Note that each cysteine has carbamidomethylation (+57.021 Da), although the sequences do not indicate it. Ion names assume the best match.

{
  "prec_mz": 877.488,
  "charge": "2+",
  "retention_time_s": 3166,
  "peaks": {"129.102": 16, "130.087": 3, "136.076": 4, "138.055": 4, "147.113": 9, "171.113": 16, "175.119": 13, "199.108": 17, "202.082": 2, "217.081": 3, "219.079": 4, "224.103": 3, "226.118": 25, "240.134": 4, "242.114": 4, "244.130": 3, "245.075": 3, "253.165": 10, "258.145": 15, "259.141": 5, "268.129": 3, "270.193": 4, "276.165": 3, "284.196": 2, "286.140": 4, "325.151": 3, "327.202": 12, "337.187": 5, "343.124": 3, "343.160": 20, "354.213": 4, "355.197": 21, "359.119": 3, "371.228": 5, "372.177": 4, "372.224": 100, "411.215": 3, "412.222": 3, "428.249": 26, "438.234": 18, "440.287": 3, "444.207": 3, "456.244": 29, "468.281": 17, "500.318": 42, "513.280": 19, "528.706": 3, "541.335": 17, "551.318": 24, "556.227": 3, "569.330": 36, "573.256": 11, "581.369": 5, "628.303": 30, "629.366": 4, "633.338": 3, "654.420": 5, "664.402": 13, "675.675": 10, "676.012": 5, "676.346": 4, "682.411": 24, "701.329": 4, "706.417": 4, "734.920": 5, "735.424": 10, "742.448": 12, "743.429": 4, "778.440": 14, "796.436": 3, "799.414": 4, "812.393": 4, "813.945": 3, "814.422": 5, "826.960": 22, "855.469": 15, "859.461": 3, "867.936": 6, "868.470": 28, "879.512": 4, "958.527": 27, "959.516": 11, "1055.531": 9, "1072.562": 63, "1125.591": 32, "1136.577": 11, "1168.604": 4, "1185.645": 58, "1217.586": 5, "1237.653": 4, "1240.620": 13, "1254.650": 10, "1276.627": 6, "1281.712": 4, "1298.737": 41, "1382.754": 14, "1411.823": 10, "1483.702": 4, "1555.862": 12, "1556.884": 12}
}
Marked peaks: 129.102 is y1-H2O; 130.087 is y1-NH3; 147.113 is y1; 171.113 is a2; 199.108 is b2; 202.082 is int(NS); 217.081 is int(SE); 224.103 is int(PSG-H2O); 226.118 is int(PQ); 242.114 is int(PSG); 258.145 is a3; 268.129 is b3-H2O; 284.196 is int(GLL); 286.140 is b3; 325.151 is b4-H2O; 343.160 is b4; 354.213 is y3-H2O; 355.197 is y3-NH3; 371.228 is int(LEK); 372.177 is int(ELE); 372.224 is y3; 428.249 is a5; 438.234 is b5-H2O; 444.207 is int(INSE); 456.244 is b5; 468.281 is int(LEKP); 500.318 is y4; 541.335 is a6; 551.318 is b6-H2O; 569.330 is b6; 581.369 is int(PSGLLI); 629.366 is y5; 654.420 is a7; 664.402 is b7-H2O; 682.411 is b7; 706.417 is y12++; 734.920 is y13++; 742.448 is y6; 778.440 is y14++; 826.960 is y15++; 868.470 is prec-H2O++; 958.527 is y8; 1055.531 is y9-NH3; 1072.562 is y9; 1168.604 is y10-NH3; 1185.645 is y10; 1237.653 is b12-NH3; 1254.650 is b12; 1281.712 is y11-NH3; 1298.737 is y11; 1382.754 is b13; 1411.823 is y12; 1555.862 is y14
Leading candidate: TPSGLLINSELEKPQK
Posterior probability: 0.99
Modifications: none
Elemental formula: C77H132N20O26
Monoisotopic mass: 1752.9622 Da
Order taken from the database: S9-E10, P14-Q15
Probably co-isolated: IRQDDTSSSINFLTR [z=2] - 175.119 is y1; 270.193 is b2; 276.165 is y2; 513.280 is b4; 628.303 is b5; 1125.591 is y10; 1240.620 is y11; 1483.702 is y13

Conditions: Organism: Homo sapiens. Sample details: method: label-free. Protease for the digest: trypsin. Fragmentation was carried out by HCD.